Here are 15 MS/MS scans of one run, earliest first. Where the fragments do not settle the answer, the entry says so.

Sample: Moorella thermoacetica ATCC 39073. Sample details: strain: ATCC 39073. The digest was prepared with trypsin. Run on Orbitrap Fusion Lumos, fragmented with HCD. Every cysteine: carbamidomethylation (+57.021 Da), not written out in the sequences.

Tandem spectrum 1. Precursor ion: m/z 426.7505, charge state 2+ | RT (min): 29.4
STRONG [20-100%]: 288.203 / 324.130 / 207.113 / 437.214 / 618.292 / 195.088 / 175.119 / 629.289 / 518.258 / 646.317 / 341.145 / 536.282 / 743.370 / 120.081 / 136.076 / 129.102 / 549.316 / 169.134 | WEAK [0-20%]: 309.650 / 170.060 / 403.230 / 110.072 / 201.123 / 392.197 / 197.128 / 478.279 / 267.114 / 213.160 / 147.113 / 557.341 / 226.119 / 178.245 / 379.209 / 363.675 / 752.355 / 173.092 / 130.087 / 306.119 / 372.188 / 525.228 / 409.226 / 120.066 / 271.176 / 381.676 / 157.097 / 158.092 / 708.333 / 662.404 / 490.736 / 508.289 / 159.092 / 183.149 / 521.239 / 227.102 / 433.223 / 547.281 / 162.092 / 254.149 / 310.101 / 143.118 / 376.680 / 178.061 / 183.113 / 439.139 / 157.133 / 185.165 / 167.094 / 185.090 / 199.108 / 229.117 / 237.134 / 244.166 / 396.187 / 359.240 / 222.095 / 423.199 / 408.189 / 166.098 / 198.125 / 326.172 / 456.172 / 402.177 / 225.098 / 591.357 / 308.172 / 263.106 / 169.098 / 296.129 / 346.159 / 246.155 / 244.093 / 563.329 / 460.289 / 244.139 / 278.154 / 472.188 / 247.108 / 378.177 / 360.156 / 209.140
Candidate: AAVHVALAT
Chance of being right: 0.70
Runners-up: n/a
Annotation:
110.072 imm. H
120.066 y1
173.092 y2-H2O
379.209 b4
478.279 b5
549.316 b6
662.404 b7

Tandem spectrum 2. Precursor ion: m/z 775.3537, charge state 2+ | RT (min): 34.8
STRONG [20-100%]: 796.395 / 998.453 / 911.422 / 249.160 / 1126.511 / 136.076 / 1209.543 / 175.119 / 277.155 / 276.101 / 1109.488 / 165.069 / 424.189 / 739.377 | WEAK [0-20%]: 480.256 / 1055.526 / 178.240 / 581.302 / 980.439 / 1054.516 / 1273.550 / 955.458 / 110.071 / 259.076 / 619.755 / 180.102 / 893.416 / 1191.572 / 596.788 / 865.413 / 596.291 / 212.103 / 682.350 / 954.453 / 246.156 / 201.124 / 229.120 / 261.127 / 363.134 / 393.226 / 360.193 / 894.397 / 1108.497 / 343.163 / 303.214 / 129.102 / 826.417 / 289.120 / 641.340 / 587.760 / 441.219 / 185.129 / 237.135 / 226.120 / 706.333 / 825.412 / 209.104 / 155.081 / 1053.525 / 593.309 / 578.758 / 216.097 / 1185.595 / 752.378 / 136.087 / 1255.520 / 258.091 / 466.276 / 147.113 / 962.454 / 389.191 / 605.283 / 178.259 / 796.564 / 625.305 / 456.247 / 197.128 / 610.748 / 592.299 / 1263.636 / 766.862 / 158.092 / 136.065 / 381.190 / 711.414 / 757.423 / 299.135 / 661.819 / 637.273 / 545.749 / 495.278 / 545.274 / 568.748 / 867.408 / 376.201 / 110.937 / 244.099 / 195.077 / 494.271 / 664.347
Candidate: YIM[Oxidation]QSN[Deamidated]GGTTSFAR
Chance of being right: 0.99
Runners-up: n/a
Theoretical neutral mass: 1548.6879 Da | Precursor mass error: +3.2 ppm | Share of listed intensity explained: 65%
Annotation:
136.076 imm. Y
158.092 y1-NH3
175.119 y1
216.097 int. QS
246.156 y2
249.160 a2
261.127 int. IM[Oxidation]
276.101 int. M[Oxidation]Q
277.155 b2
360.193 b3-CH4SO
363.134 int. M[Oxidation]QS
376.201 y3-NH3
393.226 y3
424.189 b3
480.256 y4
581.302 y5
637.273 y12²⁺
664.347 y6-H2O
682.350 y6
739.377 y7
796.395 y8
893.416 y9-H2O
894.397 y9-NH3
911.422 y9
980.439 y10-H2O
998.453 y10
1108.497 y11-H2O
1109.488 y11-NH3
1126.511 y11
1209.543 y12-CH4SO
1273.550 y12

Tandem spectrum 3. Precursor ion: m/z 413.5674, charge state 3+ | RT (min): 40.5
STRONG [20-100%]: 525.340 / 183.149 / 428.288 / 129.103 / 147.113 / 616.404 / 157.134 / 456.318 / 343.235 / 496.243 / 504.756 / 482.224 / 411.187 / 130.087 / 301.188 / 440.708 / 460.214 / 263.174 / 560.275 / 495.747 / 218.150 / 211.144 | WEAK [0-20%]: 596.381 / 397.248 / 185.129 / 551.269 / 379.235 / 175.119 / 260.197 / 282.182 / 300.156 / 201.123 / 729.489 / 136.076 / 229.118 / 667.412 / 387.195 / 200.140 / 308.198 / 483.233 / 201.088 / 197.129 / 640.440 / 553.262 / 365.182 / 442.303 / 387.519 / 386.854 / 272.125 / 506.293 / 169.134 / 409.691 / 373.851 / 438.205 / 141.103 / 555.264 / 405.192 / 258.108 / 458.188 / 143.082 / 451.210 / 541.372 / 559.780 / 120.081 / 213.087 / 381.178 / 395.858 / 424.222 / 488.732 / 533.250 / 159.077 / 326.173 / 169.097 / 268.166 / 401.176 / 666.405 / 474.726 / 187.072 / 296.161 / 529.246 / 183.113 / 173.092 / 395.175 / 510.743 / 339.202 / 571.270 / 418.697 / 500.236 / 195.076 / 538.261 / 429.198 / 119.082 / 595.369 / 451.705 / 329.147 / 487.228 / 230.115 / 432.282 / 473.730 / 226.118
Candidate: EALDAAAAPPIAK selected as M+1
Chance of being right: 0.99
Runners-up: n/a
Theoretical neutral mass: 1236.6714 Da | Share of listed intensity explained: 36%
Annotation:
129.103 y1-H2O
130.087 y1-NH3
147.113 y1
173.092 a2
200.140 y2-H2O
201.088 b2
201.123 y2-NH3
218.150 y2
258.108 int. DAA
263.174 y5²⁺
282.182 int. PIA
296.161 b3-H2O
300.156 int. ALD
308.198 int. PPI
329.147 int. DAAA
379.235 int. APPI
411.187 b4-H2O
428.288 y4
429.198 b4
482.224 b5-H2O
500.236 b5
525.340 y5
553.262 b6-H2O
571.270 b6
596.381 y6
667.412 y7

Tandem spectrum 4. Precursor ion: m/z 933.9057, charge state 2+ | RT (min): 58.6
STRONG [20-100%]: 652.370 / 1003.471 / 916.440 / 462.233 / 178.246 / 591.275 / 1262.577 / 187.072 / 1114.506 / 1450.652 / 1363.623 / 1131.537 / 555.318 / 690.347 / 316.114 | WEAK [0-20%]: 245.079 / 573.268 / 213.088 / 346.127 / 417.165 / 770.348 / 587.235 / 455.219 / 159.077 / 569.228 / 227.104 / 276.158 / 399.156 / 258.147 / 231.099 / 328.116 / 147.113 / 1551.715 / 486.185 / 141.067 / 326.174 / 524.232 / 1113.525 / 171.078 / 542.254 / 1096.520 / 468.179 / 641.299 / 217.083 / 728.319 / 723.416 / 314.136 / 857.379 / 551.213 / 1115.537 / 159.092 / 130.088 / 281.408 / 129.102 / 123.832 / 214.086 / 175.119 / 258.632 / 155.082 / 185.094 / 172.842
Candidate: ADETSTMQSPEVEWEK
Chance of being right: 0.99
Runners-up: n/a
Theoretical neutral mass: 1865.7989 Da | Precursor mass error: -1.1 ppm | Share of listed intensity explained: 70% | From protein: SLH domain-containing protein (Moth_2145, Q2RGK4) | Protein positions: 29-44 | Species: Moorella thermoacetica
Annotation:
129.102 y1-H2O
130.088 y1-NH3
147.113 y1
159.077 a2
159.092 imm. W
185.094 int. SP
187.072 b2
213.088 int. ET-H2O
217.083 int. DE-CO
227.104 int. PE
231.099 int. ET
245.079 int. DE
258.147 y2-H2O
276.158 y2
314.136 int. SPE
316.114 b3
326.174 int. PEV
328.116 int. DET-H2O
346.127 int. DET
399.156 b4-H2O
417.165 b4
462.233 y3
486.185 b5-H2O
573.268 y4-H2O
587.235 b6-H2O
591.275 y4
690.347 y5
916.440 y7
1003.471 y8
1113.525 y9-H2O
1114.506 y9-NH3
1131.537 y9
1262.577 y10
1363.623 y11
1450.652 y12
1551.715 y13

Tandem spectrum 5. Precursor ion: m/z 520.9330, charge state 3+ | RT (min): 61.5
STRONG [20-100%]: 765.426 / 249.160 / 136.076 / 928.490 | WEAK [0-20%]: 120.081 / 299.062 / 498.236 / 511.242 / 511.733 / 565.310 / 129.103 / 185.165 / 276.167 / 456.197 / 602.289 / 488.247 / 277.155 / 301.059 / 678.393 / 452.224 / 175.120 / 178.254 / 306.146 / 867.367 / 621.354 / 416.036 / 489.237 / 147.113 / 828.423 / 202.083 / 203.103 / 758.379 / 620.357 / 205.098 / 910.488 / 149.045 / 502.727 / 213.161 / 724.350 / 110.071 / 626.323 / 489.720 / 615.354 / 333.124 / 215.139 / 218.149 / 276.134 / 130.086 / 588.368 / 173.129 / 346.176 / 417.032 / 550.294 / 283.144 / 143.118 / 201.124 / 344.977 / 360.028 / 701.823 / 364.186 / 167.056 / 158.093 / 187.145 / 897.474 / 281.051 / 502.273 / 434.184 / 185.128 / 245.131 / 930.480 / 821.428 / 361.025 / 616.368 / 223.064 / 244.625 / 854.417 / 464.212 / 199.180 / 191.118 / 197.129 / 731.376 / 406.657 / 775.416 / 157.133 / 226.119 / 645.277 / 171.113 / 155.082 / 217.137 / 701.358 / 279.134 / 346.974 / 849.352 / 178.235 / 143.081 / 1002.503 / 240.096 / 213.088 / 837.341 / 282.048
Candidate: SNMILAATGVNPDTR selected as M+1
Chance of being right: 0.85
Runners-up: n/a
Theoretical neutral mass: 1558.7773 Da | Share of listed intensity explained: 10% | From protein: Small ribosomal subunit protein uS13 (rpsM, Q2RFS3) | Protein positions: 30-44 | Species: Moorella thermoacetica
Annotation:
158.093 y1-NH3
175.120 y1
202.083 b2
244.625 y4²⁺
276.167 y2
333.124 b3
488.247 y4
602.289 y5
701.358 b7
758.379 y7
930.480 y9

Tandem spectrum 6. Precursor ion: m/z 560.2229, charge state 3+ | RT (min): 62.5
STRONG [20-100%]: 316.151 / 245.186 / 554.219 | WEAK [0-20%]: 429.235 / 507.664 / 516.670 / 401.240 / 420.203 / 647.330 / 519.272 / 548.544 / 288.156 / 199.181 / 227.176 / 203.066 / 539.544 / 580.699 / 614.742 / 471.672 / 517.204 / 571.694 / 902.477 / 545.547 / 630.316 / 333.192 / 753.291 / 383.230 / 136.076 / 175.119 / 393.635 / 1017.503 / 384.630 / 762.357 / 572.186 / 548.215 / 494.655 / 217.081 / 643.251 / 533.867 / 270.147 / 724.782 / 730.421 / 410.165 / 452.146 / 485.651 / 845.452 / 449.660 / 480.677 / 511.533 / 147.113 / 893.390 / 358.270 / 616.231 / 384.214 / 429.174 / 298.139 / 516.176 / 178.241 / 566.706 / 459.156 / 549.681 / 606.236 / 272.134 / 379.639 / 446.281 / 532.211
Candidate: EGYTPAEMDQVMNR with a calcium ion in place of two protons (+37.947 Da) (unlocalised)
Chance of being right: 0.75
Runners-up: n/a
Annotation:
136.076 imm. Y
175.119 y1
272.134 y2-NH3
420.203 y3
519.272 y4
554.219 prec-H2O³⁺
614.742 y10²⁺
647.330 y5
762.357 y6
893.390 y7

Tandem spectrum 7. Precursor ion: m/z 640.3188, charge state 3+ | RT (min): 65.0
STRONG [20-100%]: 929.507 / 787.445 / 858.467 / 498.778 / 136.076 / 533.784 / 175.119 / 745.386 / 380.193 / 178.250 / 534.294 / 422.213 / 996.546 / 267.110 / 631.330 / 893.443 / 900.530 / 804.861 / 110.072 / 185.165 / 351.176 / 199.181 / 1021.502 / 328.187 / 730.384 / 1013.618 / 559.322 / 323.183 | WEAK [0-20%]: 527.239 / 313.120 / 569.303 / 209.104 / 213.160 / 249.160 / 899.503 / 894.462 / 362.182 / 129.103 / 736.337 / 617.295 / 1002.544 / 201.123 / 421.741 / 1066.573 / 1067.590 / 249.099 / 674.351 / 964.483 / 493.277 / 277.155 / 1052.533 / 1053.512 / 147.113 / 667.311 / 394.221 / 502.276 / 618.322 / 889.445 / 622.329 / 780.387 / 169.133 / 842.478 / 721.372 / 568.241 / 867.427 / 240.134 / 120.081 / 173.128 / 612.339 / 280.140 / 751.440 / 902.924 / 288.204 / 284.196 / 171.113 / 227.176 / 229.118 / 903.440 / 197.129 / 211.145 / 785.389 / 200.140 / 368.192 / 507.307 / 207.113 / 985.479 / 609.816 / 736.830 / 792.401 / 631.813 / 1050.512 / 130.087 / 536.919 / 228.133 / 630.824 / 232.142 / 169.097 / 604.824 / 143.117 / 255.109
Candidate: not identified

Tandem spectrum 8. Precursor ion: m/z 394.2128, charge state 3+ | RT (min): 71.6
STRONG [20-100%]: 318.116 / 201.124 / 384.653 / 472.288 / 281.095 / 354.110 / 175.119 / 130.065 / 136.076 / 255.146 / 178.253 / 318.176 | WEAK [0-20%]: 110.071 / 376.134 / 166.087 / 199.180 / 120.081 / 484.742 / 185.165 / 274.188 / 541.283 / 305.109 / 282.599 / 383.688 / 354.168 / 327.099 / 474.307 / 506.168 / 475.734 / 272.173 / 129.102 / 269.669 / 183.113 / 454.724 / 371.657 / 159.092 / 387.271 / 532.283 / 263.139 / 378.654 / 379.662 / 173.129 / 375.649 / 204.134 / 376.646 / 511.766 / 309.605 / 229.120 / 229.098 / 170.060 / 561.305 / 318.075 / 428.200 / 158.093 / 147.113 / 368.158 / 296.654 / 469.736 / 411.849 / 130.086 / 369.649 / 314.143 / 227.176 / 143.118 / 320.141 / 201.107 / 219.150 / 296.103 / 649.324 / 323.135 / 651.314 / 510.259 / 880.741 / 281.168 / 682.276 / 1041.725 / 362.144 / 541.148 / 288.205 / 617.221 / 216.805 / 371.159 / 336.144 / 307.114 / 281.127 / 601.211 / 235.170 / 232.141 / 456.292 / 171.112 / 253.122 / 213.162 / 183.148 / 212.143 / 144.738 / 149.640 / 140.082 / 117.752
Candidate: VIIIDDSLVR and a calcium ion in place of two protons (+37.947 Da), position not fixed by the fragments
Chance of being right: 0.40
Runners-up: n/a
Annotation:
158.093 y1-NH3
175.119 y1
185.165 a2
213.162 b2
274.188 y2
314.143 y5²⁺
371.657 y6²⁺
387.271 y3
428.200 y7²⁺
456.292 y4-H2O
474.307 y4
475.734 y8-H2O²⁺
484.742 y8²⁺
532.283 y9-H2O²⁺
541.283 y9²⁺

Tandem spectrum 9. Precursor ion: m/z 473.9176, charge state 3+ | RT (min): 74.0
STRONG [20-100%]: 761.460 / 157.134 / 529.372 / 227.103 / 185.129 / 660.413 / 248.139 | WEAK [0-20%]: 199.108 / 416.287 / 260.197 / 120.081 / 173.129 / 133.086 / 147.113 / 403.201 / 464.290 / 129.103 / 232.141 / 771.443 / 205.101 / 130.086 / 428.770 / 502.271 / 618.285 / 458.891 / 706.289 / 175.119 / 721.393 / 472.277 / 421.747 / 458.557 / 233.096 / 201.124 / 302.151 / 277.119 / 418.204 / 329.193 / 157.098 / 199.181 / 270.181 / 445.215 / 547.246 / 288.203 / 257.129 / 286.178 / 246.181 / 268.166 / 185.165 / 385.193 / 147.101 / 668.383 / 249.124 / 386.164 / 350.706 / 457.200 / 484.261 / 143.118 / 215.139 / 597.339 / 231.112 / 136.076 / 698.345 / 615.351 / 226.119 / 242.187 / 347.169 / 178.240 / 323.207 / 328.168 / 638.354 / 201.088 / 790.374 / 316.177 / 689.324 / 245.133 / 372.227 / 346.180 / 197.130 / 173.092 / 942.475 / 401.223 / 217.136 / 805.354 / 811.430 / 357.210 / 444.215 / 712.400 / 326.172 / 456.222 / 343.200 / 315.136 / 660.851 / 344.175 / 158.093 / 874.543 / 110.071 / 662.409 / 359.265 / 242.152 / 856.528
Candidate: IALSMITAAEADGR selected as M+1
Chance of being right: 0.98
Runners-up: n/a
Theoretical neutral mass: 1417.7235 Da | Share of listed intensity explained: 18% | From protein: Cysteine synthase (Moth_1706, Q2RHT1) | Protein positions: 46-59 | Species: Moorella thermoacetica
Annotation:
157.134 a2
158.093 y1-NH3
175.119 y1
185.129 b2
232.141 y2
347.169 y3
418.204 y4
547.246 y5
618.285 y6
689.324 y7
712.400 b7-H2O
790.374 y8

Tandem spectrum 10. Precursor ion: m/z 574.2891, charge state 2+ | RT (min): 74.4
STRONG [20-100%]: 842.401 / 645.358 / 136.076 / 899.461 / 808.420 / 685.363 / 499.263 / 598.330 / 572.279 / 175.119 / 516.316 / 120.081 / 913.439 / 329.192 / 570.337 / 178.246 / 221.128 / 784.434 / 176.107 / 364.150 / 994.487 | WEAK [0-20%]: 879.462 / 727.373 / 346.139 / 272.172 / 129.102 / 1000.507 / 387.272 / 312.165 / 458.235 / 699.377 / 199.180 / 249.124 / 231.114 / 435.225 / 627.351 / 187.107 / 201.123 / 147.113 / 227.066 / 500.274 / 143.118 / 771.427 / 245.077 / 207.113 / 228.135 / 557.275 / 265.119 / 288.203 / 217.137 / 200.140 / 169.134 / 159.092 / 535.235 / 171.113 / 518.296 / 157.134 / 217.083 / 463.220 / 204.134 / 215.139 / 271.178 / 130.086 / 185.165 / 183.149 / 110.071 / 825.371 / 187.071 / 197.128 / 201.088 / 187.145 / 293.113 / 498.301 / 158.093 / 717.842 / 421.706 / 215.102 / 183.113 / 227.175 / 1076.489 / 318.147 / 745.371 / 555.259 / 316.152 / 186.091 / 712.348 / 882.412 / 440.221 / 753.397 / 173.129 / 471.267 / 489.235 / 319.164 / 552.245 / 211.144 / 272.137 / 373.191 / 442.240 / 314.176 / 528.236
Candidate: FTDVINEPGR
Chance of being right: 0.99
Runners-up: n/a
Theoretical neutral mass: 1146.5669 Da | Precursor mass error: -2.9 ppm | Share of listed intensity explained: 31% | From protein: Corrinoid/iron-sulfur protein small subunit (acsD, Q07341) | Protein positions: 75-84 | Species: Moorella thermoacetica
Annotation:
120.081 imm. F
158.093 y1-NH3
175.119 y1
221.128 a2
231.114 b2-H2O
249.124 b2
312.165 y3-NH3
316.152 int. TDV
329.192 y3
346.139 b3-H2O
364.150 b3
435.225 a4
440.221 y4-H2O
458.235 y4
463.220 b4
555.259 y5-NH3
572.279 y5
685.363 y6
784.434 y7
899.461 y8
1000.507 y9

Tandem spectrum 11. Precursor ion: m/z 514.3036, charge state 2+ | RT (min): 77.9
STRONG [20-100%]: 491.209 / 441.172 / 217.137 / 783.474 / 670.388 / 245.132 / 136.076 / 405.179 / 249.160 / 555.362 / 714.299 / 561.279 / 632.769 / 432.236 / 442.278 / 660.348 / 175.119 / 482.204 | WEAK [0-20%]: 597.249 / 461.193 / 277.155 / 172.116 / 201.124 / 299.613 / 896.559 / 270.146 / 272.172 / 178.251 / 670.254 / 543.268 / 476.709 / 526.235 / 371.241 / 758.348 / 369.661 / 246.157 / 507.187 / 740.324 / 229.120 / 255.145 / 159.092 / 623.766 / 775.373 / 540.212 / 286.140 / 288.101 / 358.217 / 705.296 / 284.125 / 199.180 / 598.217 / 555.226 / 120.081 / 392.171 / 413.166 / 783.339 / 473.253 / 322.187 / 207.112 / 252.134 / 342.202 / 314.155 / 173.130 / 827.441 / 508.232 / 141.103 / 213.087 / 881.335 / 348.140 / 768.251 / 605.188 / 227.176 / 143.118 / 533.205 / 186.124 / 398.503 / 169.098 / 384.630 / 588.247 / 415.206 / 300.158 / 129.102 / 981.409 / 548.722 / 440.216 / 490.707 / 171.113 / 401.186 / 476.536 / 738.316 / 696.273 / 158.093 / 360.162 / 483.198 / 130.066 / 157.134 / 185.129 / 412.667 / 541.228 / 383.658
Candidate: MLIDIAVPR
Chance of being right: 0.99
Runners-up: n/a
Theoretical neutral mass: 1026.5896 Da | Precursor mass error: +3.0 ppm | Share of listed intensity explained: 31%
Annotation:
158.093 y1-NH3
175.119 y1
217.137 a2
245.132 b2
255.145 y2-NH3
272.172 y2
300.158 int. DIA
342.202 int. LID
358.217 b3
371.241 y3
442.278 y4
555.362 y5
670.388 y6
783.474 y7
896.559 y8

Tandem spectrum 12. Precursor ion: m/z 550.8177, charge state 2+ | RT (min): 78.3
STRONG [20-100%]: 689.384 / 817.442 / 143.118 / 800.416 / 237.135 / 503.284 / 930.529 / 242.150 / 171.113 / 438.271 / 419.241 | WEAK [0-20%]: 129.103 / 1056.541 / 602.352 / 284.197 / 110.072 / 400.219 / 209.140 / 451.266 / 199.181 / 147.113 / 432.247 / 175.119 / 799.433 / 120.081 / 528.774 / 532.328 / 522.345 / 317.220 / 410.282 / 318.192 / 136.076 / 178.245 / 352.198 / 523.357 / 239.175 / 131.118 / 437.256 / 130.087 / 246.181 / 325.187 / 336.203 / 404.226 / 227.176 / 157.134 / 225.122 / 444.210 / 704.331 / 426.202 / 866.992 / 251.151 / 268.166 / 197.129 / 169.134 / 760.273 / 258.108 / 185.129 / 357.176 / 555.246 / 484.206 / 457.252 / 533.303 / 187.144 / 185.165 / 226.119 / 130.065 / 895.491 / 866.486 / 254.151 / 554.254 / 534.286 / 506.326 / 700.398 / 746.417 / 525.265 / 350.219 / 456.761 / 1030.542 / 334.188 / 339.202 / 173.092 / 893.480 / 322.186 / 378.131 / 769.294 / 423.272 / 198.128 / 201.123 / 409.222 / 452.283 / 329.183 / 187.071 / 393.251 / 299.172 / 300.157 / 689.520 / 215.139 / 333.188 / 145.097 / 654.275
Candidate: GLLQSVADAVK
Chance of being right: 0.99
Runners-up: n/a
Theoretical neutral mass: 1099.6237 Da | Precursor mass error: -2.6 ppm | Share of listed intensity explained: 50%
Annotation:
129.103 y1-H2O
130.087 y1-NH3
143.118 a2
147.113 y1
171.113 b2
187.071 int. AD
199.181 int. LL-CO
227.176 int. LL
242.150 int. LQ
246.181 y2
258.108 int. ADA
284.197 b3
317.220 y3
329.183 int. LQS
357.176 int. VADA
400.219 y8-H2O²⁺
409.222 y8²⁺
432.247 y4
456.761 y9-H2O²⁺
457.252 y9-NH3²⁺
503.284 y5
602.352 y6
689.384 y7
799.433 y8-H2O
800.416 y8-NH3
817.442 y8
930.529 y9

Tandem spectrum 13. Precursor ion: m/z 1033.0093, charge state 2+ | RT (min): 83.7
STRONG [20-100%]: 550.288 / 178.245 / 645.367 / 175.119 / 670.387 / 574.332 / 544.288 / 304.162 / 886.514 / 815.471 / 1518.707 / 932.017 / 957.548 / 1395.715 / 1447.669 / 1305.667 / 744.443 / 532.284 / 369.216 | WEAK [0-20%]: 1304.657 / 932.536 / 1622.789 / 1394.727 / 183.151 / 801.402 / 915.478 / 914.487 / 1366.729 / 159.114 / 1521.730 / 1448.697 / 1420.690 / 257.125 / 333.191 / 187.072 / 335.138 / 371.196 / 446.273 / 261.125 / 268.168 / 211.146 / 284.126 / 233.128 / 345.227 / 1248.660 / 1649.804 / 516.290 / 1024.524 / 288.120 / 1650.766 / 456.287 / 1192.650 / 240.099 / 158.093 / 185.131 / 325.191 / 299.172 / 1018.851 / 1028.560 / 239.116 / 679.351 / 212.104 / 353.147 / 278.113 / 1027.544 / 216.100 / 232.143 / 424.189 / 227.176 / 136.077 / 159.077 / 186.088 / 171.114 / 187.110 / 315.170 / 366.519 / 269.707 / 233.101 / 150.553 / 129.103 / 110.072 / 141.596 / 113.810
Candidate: SVQQTTDGGYIIAGYTFSR selected as M+1
Chance of being right: 0.70
Runners-up: n/a
Annotation:
136.077 imm. Y
158.093 y1-NH3
159.114 a2
175.119 y1
187.110 b2
315.170 b3
544.288 b5
801.402 y7
914.487 y8
1027.544 y9
1304.657 y12
1305.667 y12 isotope

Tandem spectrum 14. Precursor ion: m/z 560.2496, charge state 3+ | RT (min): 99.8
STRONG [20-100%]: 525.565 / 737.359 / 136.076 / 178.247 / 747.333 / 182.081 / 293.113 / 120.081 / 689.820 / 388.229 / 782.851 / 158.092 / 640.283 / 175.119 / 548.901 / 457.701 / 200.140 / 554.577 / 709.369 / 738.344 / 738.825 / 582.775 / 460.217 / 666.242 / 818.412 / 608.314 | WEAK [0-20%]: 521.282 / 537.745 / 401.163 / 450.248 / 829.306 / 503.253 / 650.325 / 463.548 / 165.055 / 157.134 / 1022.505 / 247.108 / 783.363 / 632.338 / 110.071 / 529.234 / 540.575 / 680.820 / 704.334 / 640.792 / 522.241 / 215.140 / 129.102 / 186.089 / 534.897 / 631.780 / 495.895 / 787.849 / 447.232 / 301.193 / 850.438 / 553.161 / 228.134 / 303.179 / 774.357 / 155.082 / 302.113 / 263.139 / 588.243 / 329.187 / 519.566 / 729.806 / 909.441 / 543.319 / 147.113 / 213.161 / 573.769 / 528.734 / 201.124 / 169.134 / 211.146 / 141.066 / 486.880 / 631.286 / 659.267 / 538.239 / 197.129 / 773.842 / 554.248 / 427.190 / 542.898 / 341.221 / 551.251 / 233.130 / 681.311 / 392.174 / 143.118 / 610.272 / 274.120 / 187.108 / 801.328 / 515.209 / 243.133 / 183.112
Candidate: NADVDLYISFDNVR + a calcium ion in place of two protons (+37.947 Da) (site open)
Chance of being right: 0.90
Runners-up: n/a
From protein: D-xylose-binding periplasmic protein (Moth_2022, Q2RGX1) | Protein positions: 141-154 | Species: Moorella thermoacetica
Annotation:
120.081 imm. F
136.076 imm. Y
158.092 a2
175.119 y1
186.089 b2
388.229 y3
460.217 y11³⁺
503.253 y4
522.241 y13³⁺
553.161 b5
554.248 prec-H2O³⁺
554.577 prec-NH3³⁺
631.286 y10-H2O²⁺
640.283 y10²⁺
650.325 y5
666.242 b6
680.820 y11-H2O²⁺
681.311 y11-NH3²⁺
689.820 y11²⁺
737.359 y6
738.825 y12-NH3²⁺
747.333 y12²⁺
773.842 y13-H2O²⁺
782.851 y13²⁺
829.306 b7
850.438 y7

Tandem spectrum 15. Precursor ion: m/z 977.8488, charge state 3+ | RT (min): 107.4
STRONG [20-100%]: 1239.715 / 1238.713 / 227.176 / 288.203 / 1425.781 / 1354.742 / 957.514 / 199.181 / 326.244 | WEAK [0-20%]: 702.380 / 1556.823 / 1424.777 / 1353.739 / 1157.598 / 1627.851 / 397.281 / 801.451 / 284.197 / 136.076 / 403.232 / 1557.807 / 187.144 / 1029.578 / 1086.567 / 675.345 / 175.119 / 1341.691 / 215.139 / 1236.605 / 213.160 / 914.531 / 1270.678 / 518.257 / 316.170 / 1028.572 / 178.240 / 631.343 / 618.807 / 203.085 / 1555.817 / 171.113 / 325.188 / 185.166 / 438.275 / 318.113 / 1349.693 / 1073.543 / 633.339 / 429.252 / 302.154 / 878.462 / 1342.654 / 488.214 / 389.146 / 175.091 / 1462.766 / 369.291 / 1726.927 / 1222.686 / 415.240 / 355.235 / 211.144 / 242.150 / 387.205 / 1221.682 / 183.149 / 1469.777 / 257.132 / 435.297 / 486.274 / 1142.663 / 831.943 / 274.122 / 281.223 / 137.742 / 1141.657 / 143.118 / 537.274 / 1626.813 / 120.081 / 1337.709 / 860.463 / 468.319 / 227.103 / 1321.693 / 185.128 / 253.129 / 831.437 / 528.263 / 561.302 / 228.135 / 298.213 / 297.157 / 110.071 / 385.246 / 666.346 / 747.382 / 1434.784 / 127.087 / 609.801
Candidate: QAALRPEGSYYLLQALAEPWLSLGER
Chance of being right: 0.90
Runners-up: n/a
Theoretical neutral mass: 2930.5290 Da | Precursor mass error: -1.5 ppm | Share of listed intensity explained: 17% | From protein: 4Fe-4S ferredoxin, iron-sulfur binding protein (Moth_1170, Q2RJA5) | Protein positions: 159-184 | Species: Moorella thermoacetica
Annotation:
136.076 imm. Y
175.119 y1
253.129 b3-H2O
528.263 b10-H2O²⁺
537.274 b10²⁺
561.302 y5
609.801 b11-H2O²⁺
618.807 b11²⁺
666.346 b12-H2O²⁺
675.345 b12²⁺
831.437 b15²⁺
831.943 b15²⁺ isotope
860.463 y7
957.514 y8
1073.543 b10
1086.567 y9
1157.598 y10
1236.605 b11
1270.678 y11
1321.693 a12
1349.693 b12
1434.784 a13
1462.766 b13
1469.777 y13